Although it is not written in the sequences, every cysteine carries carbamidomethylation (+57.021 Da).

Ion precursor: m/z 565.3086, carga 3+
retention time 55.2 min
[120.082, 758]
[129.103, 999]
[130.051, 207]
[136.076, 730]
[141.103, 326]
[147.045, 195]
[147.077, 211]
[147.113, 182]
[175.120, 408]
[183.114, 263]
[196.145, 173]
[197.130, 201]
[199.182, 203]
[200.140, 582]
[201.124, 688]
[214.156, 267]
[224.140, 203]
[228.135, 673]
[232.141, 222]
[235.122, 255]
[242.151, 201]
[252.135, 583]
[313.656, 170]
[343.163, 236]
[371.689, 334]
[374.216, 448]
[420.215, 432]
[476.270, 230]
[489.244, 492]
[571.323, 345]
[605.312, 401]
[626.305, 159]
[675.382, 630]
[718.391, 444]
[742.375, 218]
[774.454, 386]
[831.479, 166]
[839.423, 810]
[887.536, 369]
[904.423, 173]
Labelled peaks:
175.120 → y1 +R
232.141 → y2 +G
476.270 → y4 +IM
605.312 → y5 +E
742.375 → y6 +H
371.689 → y6++
839.423 → y7 +P
420.215 → y7++
228.135 → b2 +IN
200.140 → a2
Best hit: INLKGDTIPHEIMGR
Reliability: secure
Mods: none
Calculated monoisotopic mass: 1692.8981 Da
Precursor mass error: +3.4 ppm
Share of listed intensity explained: 29%
Backbone bonds with an ion: 7 of 14
Observed mass: 1692.904 Da
Stretches of unproven order: I1-N2, L3-I8, I12-M13

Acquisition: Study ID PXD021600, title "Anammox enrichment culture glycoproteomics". Species listed for the study: Candidatus Kuenenia stuttgartensis and Candidatus Brocadia sapporoensis. Experimental condition: material: enrichment culture biomass. Proteins were proteolysed with trypsin. Peptides were fragmented with HCD and the spectra were recorded on Q Exactive.